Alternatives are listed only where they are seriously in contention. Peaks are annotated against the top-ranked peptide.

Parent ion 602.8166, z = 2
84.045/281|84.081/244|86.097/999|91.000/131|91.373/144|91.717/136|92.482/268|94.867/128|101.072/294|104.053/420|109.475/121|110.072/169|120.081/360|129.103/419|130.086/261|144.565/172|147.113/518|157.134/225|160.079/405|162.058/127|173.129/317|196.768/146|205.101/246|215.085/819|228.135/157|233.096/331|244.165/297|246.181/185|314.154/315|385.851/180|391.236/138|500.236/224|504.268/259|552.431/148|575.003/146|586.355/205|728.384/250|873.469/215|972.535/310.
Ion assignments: 147.113 -> y1 +K, 246.181 -> y2 +V, 504.268 -> y4 +EE, 873.469 -> y7 +QQL, 972.535 -> y8 +V, 233.096 -> b2 +MT, 129.103 -> y1-H2O, 130.086 -> y1-NH3, 728.384 -> y6-NH3, 215.085 -> b2-H2O, 314.154 -> b3-H2O, 205.101 -> a2, 228.135 -> internal-VQ, 500.236 -> internal-QLEE, 84.045 -> imm. E-H2O, 84.081 -> imm. K-NH3, 86.097 -> imm. L/I, 101.072 -> imm. Q, 104.053 -> imm. M
Peptide: MTVQQLEEVK [99%]
Elemental formula: C51H89N13O18S | Theoretical neutral mass: 1203.6169 Da | Mass error: +1.4 ppm | Explained intensity: 63% | Bond coverage: 5 of 9 | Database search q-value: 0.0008 | Order not fixed by the main ion series: M1-T2, Q4-L6

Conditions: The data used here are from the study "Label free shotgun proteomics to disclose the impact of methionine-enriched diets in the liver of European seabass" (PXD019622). The sample is from Dicentrarchus labrax. Conditions of this sample: material: liver; time: 85 days of feeding. Protease used: trypsin. The peptides were measured on Q Exactive.